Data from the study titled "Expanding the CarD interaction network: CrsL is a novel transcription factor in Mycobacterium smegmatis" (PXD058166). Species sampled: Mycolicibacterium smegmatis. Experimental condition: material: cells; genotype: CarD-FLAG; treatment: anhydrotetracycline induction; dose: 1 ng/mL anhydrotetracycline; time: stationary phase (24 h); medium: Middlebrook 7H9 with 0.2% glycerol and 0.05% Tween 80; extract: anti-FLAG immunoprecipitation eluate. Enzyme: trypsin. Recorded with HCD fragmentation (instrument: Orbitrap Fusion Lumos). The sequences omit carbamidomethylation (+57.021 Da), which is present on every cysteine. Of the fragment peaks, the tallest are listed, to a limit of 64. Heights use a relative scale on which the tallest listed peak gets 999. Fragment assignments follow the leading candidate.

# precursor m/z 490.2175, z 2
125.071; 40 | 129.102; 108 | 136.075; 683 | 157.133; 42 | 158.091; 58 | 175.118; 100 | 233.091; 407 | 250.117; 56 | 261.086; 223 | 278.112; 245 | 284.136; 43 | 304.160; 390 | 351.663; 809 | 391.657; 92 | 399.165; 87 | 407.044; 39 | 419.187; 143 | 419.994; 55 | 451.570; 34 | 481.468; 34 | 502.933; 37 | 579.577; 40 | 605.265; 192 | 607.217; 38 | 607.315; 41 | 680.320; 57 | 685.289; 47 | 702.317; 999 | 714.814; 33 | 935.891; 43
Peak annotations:
175.12 y1 +R
304.16 y2 +E
419.19 y3 +D
605.27 y4 +W
702.32 y5 +P
351.66 y5(2+)
278.11 b2 +YN
158.09 y1-17
685.29 y5-17
261.09 b2-17
250.12 a2
284.14 int(PW)
399.17 int(PWD)
136.08 Imm-Y
Interpretation: YNPWDER
Posterior probability: 98%
Formula: C44H58N12O14
Monoisotopic mass: 978.4195 Da
Precursor error: +0.9 ppm
Share of listed intensity explained: 78%
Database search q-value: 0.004
Protein match: FAD-containing monooxygenase EthA (ethA, A0R665)
Position in protein: 286-292
Observed mass: 978.420 Da